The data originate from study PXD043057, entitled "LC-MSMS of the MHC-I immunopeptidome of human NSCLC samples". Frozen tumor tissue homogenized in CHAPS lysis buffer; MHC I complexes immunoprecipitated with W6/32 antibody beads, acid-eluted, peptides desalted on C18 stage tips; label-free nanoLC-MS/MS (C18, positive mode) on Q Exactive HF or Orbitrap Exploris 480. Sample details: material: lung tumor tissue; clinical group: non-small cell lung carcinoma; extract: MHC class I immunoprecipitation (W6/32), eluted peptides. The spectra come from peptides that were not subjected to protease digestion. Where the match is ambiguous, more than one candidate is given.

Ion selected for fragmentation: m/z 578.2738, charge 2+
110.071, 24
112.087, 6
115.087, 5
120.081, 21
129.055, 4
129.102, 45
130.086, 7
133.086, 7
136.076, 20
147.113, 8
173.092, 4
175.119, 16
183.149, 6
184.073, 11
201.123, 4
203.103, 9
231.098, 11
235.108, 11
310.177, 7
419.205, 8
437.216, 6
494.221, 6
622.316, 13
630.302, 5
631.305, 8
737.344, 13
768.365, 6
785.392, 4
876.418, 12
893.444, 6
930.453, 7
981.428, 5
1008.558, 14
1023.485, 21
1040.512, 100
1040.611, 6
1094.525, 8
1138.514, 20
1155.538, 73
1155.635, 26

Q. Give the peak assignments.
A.
175.119 → y1
494.221 → y4
622.316 → y5
737.344 → y6
893.444 → y7
1040.512 → y8
419.205 → b3
981.428 → b8
876.418 → y7-NH3
1023.485 → y8-NH3
235.108 → a2
1155.538 → p
112.087 → Imm-R-NH3
120.081 → Imm-F

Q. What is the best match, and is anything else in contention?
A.
1) DFRDKMMGR [99%]

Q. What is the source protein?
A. YLP motif-containing protein 1 (YLPM1, P49750), residues 1056 to 1064.